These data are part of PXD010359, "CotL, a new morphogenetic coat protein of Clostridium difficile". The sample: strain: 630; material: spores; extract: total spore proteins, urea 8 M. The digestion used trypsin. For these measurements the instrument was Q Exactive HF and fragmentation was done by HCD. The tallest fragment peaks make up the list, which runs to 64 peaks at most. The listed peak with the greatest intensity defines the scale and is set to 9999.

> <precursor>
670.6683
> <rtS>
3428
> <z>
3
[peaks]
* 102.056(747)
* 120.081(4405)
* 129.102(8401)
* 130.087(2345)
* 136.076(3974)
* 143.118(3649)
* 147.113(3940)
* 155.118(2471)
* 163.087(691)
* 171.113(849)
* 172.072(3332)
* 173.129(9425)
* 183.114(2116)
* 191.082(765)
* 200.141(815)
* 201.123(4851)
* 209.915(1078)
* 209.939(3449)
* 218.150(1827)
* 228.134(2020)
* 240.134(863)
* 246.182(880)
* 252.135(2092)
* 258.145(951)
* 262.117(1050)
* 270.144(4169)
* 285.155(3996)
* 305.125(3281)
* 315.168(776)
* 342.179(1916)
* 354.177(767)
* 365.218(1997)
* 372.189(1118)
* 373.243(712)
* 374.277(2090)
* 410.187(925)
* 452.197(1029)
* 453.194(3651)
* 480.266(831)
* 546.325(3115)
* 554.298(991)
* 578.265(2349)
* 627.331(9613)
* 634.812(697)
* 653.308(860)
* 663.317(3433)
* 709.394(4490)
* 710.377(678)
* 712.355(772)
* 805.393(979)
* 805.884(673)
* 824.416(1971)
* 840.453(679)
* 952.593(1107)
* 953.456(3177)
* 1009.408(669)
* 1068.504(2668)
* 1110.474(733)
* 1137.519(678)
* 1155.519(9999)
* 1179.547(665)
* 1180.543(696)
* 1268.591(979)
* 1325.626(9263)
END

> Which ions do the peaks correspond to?
102.056 = immonium E; 129.102 = y1-H2O+; 130.087 = y1-NH3+; 136.076 = immonium Y; 143.118 = int GI-CO; 147.113 = y1+; 171.113 = int GI; 172.072 = int NG; 173.129 = a2+; 183.114 = b2-H2O+; 200.141 = int IN-CO; 201.123 = b2+; 228.134 = int IN; 240.134 = int GIS-H2O; 246.182 = y2+; 258.145 = int GIS; 270.144 = b3-H2O+; 285.155 = int ING; 315.168 = int SIN; 342.179 = int NGIG; 372.189 = int SING; 374.277 = y3+; 546.325 = y5+; 554.298 = b6-H2O+; 578.265 = y10++; 634.812 = y11++; 663.317 = y12++; 709.394 = y6+; 805.393 = y15++; 824.416 = y7+; 953.456 = y8+; 1137.519 = y10-H2O+; 1155.519 = y10+; 1268.591 = y11+; 1325.626 = y12+

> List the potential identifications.
LSSINGIGISDEDYGDKVK (probable)

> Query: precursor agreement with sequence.
The calculated m/z is 670.6724, so the error is -6.1 ppm.

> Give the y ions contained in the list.
y1, y2, y3, y5, y6, y7, y8, y10, y11, y12 and y15.

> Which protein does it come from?
Rhamnogalacturonase A/B/Epimerase-like pectate lyase domain-containing protein (CD630_30230, Q184L0), residues 383 to 401.

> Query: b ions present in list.
b2.